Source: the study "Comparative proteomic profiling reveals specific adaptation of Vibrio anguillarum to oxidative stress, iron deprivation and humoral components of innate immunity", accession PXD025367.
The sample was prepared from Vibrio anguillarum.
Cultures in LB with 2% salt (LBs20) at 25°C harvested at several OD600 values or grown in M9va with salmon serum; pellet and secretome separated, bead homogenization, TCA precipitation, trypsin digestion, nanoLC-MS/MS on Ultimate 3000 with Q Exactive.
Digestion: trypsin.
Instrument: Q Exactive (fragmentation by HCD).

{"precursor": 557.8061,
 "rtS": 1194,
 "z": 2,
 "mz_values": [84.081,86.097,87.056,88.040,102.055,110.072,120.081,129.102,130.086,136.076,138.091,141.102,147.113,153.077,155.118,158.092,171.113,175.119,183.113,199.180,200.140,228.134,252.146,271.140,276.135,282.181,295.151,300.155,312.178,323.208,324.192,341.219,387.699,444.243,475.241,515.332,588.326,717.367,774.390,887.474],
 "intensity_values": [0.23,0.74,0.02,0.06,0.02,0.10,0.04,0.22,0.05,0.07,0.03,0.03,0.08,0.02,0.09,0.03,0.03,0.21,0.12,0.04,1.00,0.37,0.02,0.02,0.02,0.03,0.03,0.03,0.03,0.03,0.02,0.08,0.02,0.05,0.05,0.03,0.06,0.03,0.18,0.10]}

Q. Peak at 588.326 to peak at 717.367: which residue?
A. Gap of 129.041 observed, consistent with residue mass 129.043 for glutamate (E).

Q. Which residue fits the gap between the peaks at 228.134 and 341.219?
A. The step is 113.085; leucine or isoleucine (L/I) has residue mass 113.084 and matches it.

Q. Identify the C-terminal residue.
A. The residue is arginine (R).

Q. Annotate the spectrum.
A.
- y1 +R, 175.119
- y2 +H, 312.178
- y3 +Y, 475.241
- y4 +I, 588.326
- y5 +E, 717.367
- y6 +G, 774.390
- y6++, 387.699
- y7 +I, 887.474
- y7++, 444.243
- b2 +NL, 228.134
- b3 +I, 341.219
- y1-NH3, 158.092
- y2-NH3, 295.151
- b3-H2O, 323.208
- b3-NH3, 324.192
- a1, 87.056
- a2, 200.140
- internal IG, 171.113
- internal IGE, 300.155
- L/I immonium, 86.097
- E immonium, 102.055
- H immonium, 110.072
- Y immonium, 136.076

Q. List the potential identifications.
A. NLIGEIYHR (99%)

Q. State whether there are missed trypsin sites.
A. No missed sites.

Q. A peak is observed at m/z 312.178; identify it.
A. The identity of the m/z 312.178 peak is y2: the last 2 residues (HR), charge 1+.